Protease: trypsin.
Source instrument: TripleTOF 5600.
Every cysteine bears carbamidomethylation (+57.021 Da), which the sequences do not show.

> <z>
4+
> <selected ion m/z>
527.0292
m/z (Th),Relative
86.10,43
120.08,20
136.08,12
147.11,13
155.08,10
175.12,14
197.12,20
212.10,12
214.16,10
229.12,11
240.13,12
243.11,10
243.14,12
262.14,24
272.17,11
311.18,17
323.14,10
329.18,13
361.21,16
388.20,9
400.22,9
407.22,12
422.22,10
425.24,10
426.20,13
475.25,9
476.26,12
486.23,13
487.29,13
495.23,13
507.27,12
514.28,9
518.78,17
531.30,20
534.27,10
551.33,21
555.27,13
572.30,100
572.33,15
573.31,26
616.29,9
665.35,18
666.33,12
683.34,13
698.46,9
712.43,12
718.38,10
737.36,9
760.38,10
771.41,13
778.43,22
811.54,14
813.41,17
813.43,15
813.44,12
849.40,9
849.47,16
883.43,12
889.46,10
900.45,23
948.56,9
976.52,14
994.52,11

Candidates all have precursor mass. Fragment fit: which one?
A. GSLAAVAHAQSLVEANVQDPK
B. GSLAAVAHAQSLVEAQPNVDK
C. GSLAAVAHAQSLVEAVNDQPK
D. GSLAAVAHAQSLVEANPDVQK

It is B, GSLAAVAHAQSLVEAQPNVDK.

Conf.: near certain
Assignments:
* 147.11 = y1
* 262.14 = y2
* 361.21 = y3
* 475.25 = y4
* 572.30 = y5
* 771.41 = y7
* 900.45 = y8
* 329.18 = b4
* 400.22 = b5
* 778.43 = b9
* 229.12 = y4-H2O++
* 555.27 = y5-NH3
* 683.34 = y6-NH3
* 883.43 = y8-NH3
* 240.13 = b3-H2O
* 311.18 = b4-H2O
* 889.46 = b10-NH3
* 426.20 = internal EAQP
* 86.10 = L/I immonium